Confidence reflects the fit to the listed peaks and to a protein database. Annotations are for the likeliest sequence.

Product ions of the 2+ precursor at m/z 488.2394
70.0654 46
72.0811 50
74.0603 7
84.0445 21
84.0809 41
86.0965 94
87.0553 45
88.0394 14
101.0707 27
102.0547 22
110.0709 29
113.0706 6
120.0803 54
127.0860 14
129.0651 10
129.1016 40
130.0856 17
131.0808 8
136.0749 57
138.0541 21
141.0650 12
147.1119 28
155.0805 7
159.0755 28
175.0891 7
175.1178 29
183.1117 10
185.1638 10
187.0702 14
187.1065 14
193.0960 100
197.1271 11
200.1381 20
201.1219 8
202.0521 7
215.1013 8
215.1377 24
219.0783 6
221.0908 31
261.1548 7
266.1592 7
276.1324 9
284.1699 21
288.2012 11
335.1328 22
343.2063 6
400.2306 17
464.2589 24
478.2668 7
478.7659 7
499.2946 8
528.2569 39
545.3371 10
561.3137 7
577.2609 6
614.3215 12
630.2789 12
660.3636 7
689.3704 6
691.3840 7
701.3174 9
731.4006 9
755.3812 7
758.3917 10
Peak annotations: 147.1119 [y1], 284.1699 [y2], 528.2569 [y4], 755.3812 [y6], 221.0908 [b2], 335.1328 [b3], 129.1016 [y1-H2O], 130.0856 [y1-NH3], 266.1592 [y2-H2O], 464.2589 [y4-CH4SO], 691.3840 [y6-CH4SO], 193.0960 [a2], 70.0654 [imm. P], 84.0809 [imm. K-NH3], 86.0965 [imm. L/I], 87.0553 [imm. N], 110.0709 [imm. H], 136.0749 [imm. Y]
First choice: GYNLPM(+15.99)HK
Reliability: almost certain, 99%
Modifications: oxidation on M6; Elemental formula: C43H66N12O12S; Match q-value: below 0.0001; Species: Sparus aurata; Order taken from the database: G1-Y2, P5-M6

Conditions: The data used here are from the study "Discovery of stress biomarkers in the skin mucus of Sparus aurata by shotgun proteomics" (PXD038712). Taxonomy: Sparus aurata. Recorded for this sample: material: skin mucus; treatment: hypoxia. The digestion used trypsin. Instrument of acquisition: Q Exactive.